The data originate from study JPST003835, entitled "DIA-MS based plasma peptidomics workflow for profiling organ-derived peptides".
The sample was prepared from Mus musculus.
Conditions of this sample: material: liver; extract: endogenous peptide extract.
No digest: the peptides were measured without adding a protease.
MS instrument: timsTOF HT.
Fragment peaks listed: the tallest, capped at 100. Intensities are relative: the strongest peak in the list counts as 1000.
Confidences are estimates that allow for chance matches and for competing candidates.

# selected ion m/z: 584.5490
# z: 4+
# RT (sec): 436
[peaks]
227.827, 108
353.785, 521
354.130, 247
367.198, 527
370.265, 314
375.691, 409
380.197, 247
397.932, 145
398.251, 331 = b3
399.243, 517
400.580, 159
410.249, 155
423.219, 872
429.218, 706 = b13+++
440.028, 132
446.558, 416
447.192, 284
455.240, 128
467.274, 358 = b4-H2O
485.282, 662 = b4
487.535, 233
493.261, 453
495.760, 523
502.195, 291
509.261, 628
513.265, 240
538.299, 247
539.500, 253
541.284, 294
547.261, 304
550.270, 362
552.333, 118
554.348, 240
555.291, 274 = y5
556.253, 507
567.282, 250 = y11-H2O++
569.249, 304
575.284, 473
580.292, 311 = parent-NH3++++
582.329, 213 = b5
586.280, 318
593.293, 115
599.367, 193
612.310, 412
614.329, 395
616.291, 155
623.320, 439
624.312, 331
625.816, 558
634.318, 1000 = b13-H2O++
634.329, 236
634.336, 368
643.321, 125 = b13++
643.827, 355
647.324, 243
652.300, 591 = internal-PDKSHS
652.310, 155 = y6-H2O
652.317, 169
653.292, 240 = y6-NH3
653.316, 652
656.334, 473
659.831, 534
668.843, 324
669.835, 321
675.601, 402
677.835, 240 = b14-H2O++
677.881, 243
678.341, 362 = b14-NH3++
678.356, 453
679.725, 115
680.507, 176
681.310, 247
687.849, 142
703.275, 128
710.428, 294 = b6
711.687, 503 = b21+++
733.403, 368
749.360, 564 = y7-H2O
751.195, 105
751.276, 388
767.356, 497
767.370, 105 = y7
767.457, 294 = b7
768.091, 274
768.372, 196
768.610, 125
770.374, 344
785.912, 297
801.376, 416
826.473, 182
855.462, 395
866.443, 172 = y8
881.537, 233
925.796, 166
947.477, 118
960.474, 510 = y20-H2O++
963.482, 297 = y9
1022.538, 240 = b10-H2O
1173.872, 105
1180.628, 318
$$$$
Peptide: RLQSPKGSEGSGTSPVPDKSHSP - 99%
Modifications: none
Elemental formula: C97H159N31O36
Calculated monoisotopic mass: 2334.1564 Da
Matched intensity: 27%
Bonds covered: 11 of 22
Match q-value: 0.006
Observed mass: 2334.167 Da
Residues whose order the peaks leave open: R1-Q3, S8-T13, P17-D18, K19-H21, S22-P23